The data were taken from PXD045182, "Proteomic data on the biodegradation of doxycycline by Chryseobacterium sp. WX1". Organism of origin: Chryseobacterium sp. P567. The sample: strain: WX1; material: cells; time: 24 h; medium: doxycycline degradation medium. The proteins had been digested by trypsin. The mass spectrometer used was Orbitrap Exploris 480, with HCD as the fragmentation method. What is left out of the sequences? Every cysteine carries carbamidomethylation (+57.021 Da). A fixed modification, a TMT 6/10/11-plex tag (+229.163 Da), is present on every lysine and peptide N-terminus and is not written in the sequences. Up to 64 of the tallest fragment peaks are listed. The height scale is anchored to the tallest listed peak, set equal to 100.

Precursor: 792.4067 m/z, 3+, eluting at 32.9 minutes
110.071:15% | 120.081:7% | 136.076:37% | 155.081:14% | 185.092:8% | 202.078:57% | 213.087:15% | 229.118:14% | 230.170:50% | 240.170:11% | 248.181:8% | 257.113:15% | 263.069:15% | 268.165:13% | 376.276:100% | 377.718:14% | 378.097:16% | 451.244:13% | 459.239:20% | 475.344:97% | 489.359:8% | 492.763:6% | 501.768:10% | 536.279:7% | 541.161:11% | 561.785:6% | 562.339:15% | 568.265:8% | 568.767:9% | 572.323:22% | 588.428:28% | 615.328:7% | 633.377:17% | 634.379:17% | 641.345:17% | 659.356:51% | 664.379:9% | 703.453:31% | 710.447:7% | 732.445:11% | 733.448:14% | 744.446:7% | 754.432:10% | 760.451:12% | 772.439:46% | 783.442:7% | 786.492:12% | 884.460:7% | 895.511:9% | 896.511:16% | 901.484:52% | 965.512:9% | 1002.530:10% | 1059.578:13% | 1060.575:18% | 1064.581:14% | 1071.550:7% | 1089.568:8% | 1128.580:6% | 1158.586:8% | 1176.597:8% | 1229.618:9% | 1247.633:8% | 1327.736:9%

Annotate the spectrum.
[(376.276, "y1 +K"), (475.344, "y2 +V"), (588.428, "y3 +I"), (703.453, "y4 +D"), (965.512, "y6 +DM(+15.99)"), (1128.580, "y7 +Y"), (459.239, "b2 +ND"), (572.323, "b3 +I"), (659.356, "b4 +S"), (772.439, "b5 +I"), (901.484, "b6 +E"), (1002.530, "b7 +T"), (1089.568, "b8 +S"), (1176.597, "b9 +S"), (1247.633, "b10 +A"), (786.492, "y5-CH4SO"), (1064.581, "y7-CH4SO"), (641.345, "b4-H2O"), (754.432, "b5-H2O"), (884.460, "b6-NH3"), (1071.550, "b8-H2O"), (1158.586, "b9-H2O"), (1229.618, "b10-H2O"), (744.446, "a5"), (229.118, "DI internal"), (263.069, "DM(+15.99) internal"), (378.097, "DM(+15.99)D internal"), (541.161, "YDM(+15.99)D internal"), (136.076, "immonium Y"), (230.170, "tag ion")]

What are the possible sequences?
NDISIETSSAYDM(+15.99)DIVK
Confidence: 99%

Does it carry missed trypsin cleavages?
No, none.